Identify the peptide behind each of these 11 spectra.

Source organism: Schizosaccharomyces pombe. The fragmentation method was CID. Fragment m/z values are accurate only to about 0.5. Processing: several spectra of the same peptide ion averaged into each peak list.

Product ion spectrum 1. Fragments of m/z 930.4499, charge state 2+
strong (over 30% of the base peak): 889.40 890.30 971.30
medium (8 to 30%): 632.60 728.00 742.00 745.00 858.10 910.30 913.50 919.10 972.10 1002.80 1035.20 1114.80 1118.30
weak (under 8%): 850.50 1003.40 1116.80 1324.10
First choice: C[Pyro-carbamidomethyl]FDPEIIIFPTSFYK
Certainty: probable
Calculated mass: 1858.8852 Da
Matched intensity: 73%
Bonds covered: 4 of 14
Species: Schizosaccharomyces pombe
Order taken from the database: C1-I6, P10-K15
Labelled peaks:
ion	m/z
y12^2 or b6-NH3	728.00
y6	742.00
b6	745.00
b7	858.10
y7	889.40
y7 M+1	890.30
b8	971.30
b9	1118.30

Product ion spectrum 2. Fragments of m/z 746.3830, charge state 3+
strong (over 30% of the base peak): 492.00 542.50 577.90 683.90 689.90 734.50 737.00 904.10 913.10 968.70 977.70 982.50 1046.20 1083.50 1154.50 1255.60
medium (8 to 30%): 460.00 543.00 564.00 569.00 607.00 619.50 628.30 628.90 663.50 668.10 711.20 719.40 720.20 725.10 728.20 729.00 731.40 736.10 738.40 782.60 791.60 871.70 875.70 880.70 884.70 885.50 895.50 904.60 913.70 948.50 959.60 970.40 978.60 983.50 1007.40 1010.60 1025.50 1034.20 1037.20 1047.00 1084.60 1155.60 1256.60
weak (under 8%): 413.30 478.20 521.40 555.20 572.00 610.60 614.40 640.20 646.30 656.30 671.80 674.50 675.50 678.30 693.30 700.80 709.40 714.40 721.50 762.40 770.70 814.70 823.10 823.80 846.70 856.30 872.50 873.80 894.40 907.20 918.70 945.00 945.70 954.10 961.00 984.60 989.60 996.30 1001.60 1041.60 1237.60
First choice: GLIEGGETHLFTPM[Oxidation]FLM[Oxidation]IAK
Certainty: secure
Calculated mass: 2236.1272 Da
Matched intensity: 49%
Bonds covered: 14 of 19
Species: Schizosaccharomyces pombe
Order taken from the database: G1-L2, G6-E7, T8-H9, P13-M14, F15-L16
Labelled peaks:
ion	m/z
b4	413.30
y4	478.20
y8^2	492.00
y9^2	542.50
b11-H2O^2	569.00
b11^2	577.90
b12-H2O^2	619.50
b12^2 or a7	628.30
b7	656.30
y18^3	689.90
y6	738.40
y13^2	791.60
b16^2	880.70
y15^2	884.70
b9	894.40
y16^2	913.10
b17^2	954.10
y17^2	977.70
y8	982.50
y8 M+1	983.50
b10	1007.40
b18^2	1010.60
y18^2	1034.20
b19-H2O^2	1037.20
b19^2	1046.20
y9	1083.50
y9 M+1	1084.60
b11	1154.50
b11 M+1	1155.60
b12-H2O	1237.60
b12	1255.60
b12 M+1	1256.60

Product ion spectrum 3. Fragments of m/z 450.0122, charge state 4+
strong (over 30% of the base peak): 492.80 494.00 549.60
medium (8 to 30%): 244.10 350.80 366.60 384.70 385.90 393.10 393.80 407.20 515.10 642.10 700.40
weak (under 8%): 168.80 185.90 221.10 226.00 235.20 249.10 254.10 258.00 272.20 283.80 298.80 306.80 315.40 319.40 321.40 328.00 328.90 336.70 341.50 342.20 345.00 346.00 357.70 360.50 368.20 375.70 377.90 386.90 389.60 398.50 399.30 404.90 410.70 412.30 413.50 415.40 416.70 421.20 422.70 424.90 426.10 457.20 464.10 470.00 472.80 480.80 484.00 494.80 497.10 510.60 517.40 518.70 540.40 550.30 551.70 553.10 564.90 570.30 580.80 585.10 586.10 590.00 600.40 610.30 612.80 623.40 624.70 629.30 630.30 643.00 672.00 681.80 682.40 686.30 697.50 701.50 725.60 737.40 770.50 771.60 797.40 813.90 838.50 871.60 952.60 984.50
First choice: DKDGVNALITFLHLLK
Certainty: secure
Calculated mass: 1796.0196 Da
Matched intensity: 46%
Bonds covered: 8 of 15
Species: Schizosaccharomyces pombe
Order taken from the database: D1-K2, D3-V5, L12-K16
Labelled peaks:
ion	m/z
b2	244.10
b7^2	350.80
y9^3	366.60
b8^2	407.20
y8^2	492.80
b5	515.10
y9^2	549.60
y5	623.40
b6	629.30
y11^2	642.10
b7	700.40
b7 M+1	701.50
y6	770.50
y7	871.60

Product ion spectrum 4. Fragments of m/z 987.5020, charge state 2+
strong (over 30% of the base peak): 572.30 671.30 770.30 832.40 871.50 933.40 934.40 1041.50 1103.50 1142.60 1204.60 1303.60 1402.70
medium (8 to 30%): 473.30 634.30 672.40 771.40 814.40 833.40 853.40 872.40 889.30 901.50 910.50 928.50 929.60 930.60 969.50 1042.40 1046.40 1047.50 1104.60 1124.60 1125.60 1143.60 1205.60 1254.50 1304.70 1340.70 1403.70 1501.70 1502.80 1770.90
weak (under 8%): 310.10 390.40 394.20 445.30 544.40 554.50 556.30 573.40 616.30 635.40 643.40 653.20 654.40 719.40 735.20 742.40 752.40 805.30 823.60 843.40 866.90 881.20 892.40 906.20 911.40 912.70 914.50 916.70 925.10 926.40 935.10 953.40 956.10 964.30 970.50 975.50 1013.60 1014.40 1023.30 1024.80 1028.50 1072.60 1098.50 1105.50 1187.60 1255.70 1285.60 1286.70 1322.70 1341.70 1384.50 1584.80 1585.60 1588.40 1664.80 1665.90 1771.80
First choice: DGHYVVVTGITPTPFGEGK
Certainty: secure
Calculated mass: 1972.9894 Da
Matched intensity: 85%
Bonds covered: 14 of 18
Species: Schizosaccharomyces pombe
Order taken from the database: D1-G2, P14-F15, G16-E17, G18-K19
Labelled peaks:
ion	m/z
b3	310.10
a4	445.30
b4	473.30
b5	572.30
b5 M+1	573.40
y6-H2O	616.30
y6	634.30
y6 M+1	635.40
b6-H2O	653.20
b6	671.30
b6 M+1	672.40
y7	735.20
a7	742.40
b7-H2O	752.40
b7	770.30
b7 M+1	771.40
y8-H2O	814.40
y8	832.40
y8 M+1	833.40
a8	843.40
b8-H2O	853.40
b8	871.50
b8 M+1	872.40
y17^2	901.50
b9-H2O	910.50
b9-H2O M+1	911.40
b9	928.50
b9 M+1	929.60
y9	933.40
y9 M+1	934.40
a10	1013.60
y10-H2O	1028.50
b10	1041.50
b10 M+1	1042.40
y10	1046.40
y10 M+1	1047.50
y11	1103.50
y11 M+1	1104.60
b11-H2O	1124.60
b11-H2O M+1	1125.60
b11	1142.60
b11 M+1	1143.60
y12-NH3	1187.60
y12	1204.60
y12 M+1	1205.60
y13-H2O	1285.60
y13	1303.60
y13 M+1	1304.70
b13-H2O	1322.70
b13	1340.70
b13 M+1	1341.70
y14	1402.70
y14 M+1	1403.70
y15	1501.70
y15 M+1	1502.80
b15	1584.80
y16	1664.80
y16 M+1	1665.90
b17	1770.90
b17 M+1	1771.80

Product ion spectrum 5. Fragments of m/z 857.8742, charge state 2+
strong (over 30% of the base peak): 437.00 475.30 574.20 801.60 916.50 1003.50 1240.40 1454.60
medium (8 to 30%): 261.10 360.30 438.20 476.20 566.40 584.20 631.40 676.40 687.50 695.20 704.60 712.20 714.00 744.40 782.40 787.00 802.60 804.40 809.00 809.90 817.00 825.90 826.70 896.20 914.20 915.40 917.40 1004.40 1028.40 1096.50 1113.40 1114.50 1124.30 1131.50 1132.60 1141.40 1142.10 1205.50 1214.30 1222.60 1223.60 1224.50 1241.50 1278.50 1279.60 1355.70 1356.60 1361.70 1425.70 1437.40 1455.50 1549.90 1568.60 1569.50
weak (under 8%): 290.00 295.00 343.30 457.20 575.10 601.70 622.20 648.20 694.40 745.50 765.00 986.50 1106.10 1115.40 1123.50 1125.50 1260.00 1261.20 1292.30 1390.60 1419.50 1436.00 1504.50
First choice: C[Carbamidomethyl]EFM[Oxidation]QSDGGLVDVNK
Certainty: secure
Calculated mass: 1713.7338 Da
Matched intensity: 74%
Bonds covered: 13 of 14
Species: Schizosaccharomyces pombe
Order taken from the database: C1-E2
Labelled peaks:
ion	m/z
y2	261.10
b2	290.00
y3-NH3	343.30
y3	360.30
b3	437.00
y4-H2O	457.20
y4	475.30
y4 M+1	476.20
y11^2	566.40
y5	574.20
y5 M+1	575.10
b4	584.20
y6	687.50
b5-H2O	694.40
b5-NH3	695.20
b5	712.20
y7	744.40
y7 M+1	745.50
b6-NH3	782.40
y8	801.60
y8 M+1	802.60
b7-H2O	896.20
b7	914.20
y9	916.50
y9 M+1	917.40
y10-NH3	986.50
y10	1003.50
y10 M+1	1004.40
b9	1028.40
a10 or y11-H2O	1113.40
y11-NH3	1114.50
y11-NH3 M+1	1115.40
b10-H2O	1123.50
b10-NH3	1124.30
b10-NH3 M+1	1125.50
y11	1131.50
y11 M+1	1132.60
b10	1141.40
b11-H2O	1222.60
b11-H2O M+1	1223.60
b11	1240.40
b11 M+1	1241.50
y12	1278.50
y12 M+1	1279.60
y13	1425.70
b13-NH3	1437.40
b13	1454.60
b13 M+1	1455.50
b14	1568.60
b14 M+1	1569.50

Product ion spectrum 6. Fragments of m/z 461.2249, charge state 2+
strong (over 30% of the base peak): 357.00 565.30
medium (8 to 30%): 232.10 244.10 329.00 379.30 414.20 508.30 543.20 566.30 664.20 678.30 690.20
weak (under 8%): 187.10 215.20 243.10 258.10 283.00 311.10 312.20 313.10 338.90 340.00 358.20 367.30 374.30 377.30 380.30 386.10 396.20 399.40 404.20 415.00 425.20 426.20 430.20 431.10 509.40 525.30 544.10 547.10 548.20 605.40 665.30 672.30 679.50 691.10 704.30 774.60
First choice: GGELGEFGR
Certainty: secure
Calculated mass: 920.4352 Da
Matched intensity: 79%
Bonds covered: 6 of 8
Species: Schizosaccharomyces pombe
Order taken from the database: G8-R9
Labelled peaks:
ion	m/z
y2	232.10
b3	244.10
b4	357.00
y3	379.30
y3 M+1	380.30
a5	386.10
b5-H2O	396.20
y7^2	404.20
b5	414.20
y4	508.30
y4 M+1	509.40
b6-H2O	525.30
b6	543.20
b6 M+1	544.10
y5	565.30
y5 M+1	566.30
y6	678.30
b7	690.20
b7 M+1	691.10

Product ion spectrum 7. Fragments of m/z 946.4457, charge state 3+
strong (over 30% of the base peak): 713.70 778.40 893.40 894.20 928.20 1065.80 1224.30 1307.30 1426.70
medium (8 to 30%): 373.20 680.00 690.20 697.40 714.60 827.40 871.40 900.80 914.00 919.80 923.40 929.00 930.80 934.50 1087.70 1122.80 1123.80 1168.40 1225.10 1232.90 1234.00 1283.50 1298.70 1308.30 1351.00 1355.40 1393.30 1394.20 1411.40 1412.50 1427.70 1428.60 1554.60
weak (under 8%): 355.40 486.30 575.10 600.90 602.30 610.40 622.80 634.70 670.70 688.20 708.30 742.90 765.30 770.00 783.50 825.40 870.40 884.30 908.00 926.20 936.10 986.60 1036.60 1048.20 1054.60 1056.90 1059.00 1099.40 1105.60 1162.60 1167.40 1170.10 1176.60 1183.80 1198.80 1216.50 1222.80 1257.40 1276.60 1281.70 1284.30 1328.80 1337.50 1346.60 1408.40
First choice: HSPALSDGTTSNDGAPLEFDTTHLPEK
Certainty: secure
Calculated mass: 2836.3151 Da
Matched intensity: 44%
Bonds covered: 16 of 26
Species: Schizosaccharomyces pombe
Order taken from the database: P3-S6, S11-N12, P16-L17, E18-D20, T21-H23, E26-K27
Labelled peaks:
ion	m/z
y3	373.20
y4	486.30
b6-H2O	575.10
b14^2	670.70
b7-H2O	690.20
b15-H2O^2	697.40
b7	708.30
y12^2	713.70
b8	765.30
y7	825.40
y26^3	900.80
y8-NH3	923.40
y17^2	936.10
y18^2	986.60
y20^2	1065.80
y21^2	1122.80
b12	1168.40
b23^2	1176.60
y10	1216.50
b24-H2O^2 or b24-NH3^2	1224.30
b24^2	1232.90
b25^2	1281.70
b13	1283.50
b13 M+1	1284.30
y25^2	1307.30
y26^2	1351.00
b15	1411.40
b15 M+1	1412.50
y12	1426.70
y12 M+1	1427.70
y14	1554.60

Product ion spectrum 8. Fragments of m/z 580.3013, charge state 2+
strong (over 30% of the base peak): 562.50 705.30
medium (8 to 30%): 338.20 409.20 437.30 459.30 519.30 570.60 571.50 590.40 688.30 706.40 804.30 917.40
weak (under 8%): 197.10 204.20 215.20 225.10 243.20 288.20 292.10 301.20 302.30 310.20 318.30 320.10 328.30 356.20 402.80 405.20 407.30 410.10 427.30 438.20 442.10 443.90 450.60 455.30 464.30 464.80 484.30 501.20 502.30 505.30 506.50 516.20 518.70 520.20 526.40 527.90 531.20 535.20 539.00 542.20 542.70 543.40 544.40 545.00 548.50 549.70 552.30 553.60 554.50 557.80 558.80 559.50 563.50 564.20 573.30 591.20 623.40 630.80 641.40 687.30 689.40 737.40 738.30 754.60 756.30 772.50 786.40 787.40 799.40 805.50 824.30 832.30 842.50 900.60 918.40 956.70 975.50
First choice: EILVDANSNGK
Certainty: secure
Calculated mass: 1158.5881 Da
Matched intensity: 66%
Bonds covered: 7 of 10
Species: Schizosaccharomyces pombe
Order taken from the database: E1-I2, S8-N9, G10-K11
Labelled peaks:
ion	m/z
y2	204.20
a2	215.20
b2	243.20
y3-NH3	301.20
a3	328.30
b3-H2O	338.20
b3	356.20
y4	405.20
a4	427.30
b4-H2O	437.30
b4-H2O M+1	438.20
b4	455.30
y9^2	459.30
y5	519.30
y5 M+1	520.20
b5-H2O	552.30
precursor-H2O^2	571.50
y6	590.40
b6-H2O	623.40
b6	641.40
y7-H2O	687.30
y7-NH3	688.30
y7-NH3 M+1	689.40
y7	705.30
y7 M+1	706.40
y8-NH3	787.40
y8	804.30
y9	917.40
y9 M+1	918.40

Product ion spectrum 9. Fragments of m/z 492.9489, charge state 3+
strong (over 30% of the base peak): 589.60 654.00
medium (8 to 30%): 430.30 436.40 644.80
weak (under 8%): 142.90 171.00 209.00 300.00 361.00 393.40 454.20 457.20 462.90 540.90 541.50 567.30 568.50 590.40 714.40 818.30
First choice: AVEPVGPLFLAHAR
Certainty: secure
Calculated mass: 1475.8249 Da
Matched intensity: 95%
Bonds covered: 7 of 13
Species: Schizosaccharomyces pombe
Order taken from the database: A1-V2, V5-G6, P7-L8, A11-R14
Labelled peaks:
ion	m/z
b2	171.00
b3	300.00
y10^3	361.00
y11^3	393.40
y12-H2O^3	430.30
y12^3	436.40
y4	454.20
y8^2	462.90
y10^2	540.90
y5	567.30
y11^2	589.60
y12-H2O^2	644.80
y12^2	654.00
y6	714.40

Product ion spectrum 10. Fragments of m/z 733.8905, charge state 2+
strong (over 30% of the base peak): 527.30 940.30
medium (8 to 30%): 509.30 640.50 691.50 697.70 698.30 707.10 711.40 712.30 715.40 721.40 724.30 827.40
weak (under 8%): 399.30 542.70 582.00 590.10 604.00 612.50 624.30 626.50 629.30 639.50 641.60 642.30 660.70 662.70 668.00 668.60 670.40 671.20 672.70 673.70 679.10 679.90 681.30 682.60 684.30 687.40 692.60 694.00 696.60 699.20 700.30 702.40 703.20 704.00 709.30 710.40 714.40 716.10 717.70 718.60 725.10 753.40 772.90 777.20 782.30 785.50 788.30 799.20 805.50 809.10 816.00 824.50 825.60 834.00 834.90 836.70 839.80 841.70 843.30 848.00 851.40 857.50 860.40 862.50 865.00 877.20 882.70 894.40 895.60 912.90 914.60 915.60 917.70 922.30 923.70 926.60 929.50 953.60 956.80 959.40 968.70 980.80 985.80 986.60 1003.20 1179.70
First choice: ADDILDAILPPGEK
Certainty: probable
Calculated mass: 1465.7664 Da
Matched intensity: 41%
Bonds covered: 5 of 13
Species: Schizosaccharomyces pombe
Order taken from the database: D2-D6, P10-K14
Labelled peaks:
ion	m/z
y5-H2O	509.30
y5	527.30
y6	640.50
y6 M+1	641.60
y13^2	698.30
b7	714.40
y7	753.40
y8	824.50
b8	827.40
b9	940.30

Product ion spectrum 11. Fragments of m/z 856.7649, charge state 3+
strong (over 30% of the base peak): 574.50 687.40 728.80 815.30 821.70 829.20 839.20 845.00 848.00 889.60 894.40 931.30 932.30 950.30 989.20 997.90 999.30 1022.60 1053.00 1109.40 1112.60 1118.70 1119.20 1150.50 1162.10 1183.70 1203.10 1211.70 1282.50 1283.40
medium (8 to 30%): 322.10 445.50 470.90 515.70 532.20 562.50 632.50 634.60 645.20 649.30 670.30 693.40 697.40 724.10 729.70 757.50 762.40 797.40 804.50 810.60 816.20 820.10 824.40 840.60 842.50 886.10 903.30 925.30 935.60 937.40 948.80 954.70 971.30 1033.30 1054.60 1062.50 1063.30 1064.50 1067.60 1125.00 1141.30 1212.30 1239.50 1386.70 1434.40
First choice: GYTDFC[Carbamidomethyl]AALLAVGLNADELQIWK
Certainty: secure
Calculated mass: 2567.2730 Da
Matched intensity: 39%
Bonds covered: 12 of 22
Species: Schizosaccharomyces pombe
Order taken from the database: G1-T3, D4-A7, A8-L9, G13-A16, D17-E18
Labelled peaks:
ion	m/z
b3	322.10
y4	574.50
b13^2 or y5-NH3	670.30
y5	687.40
y12^2	693.40
y13^2	728.80
b16-H2O^2	810.60
b7	815.30
b7 M+1	816.20
y7	931.30
y7 M+1	932.30
b19-H2O^2	989.20
b19^2	997.90
b9	999.30
b20-H2O^2	1053.00
b20^2	1062.50
b10	1112.60
b21^2	1118.70
b11	1183.70
b22^2	1211.70
b12	1282.50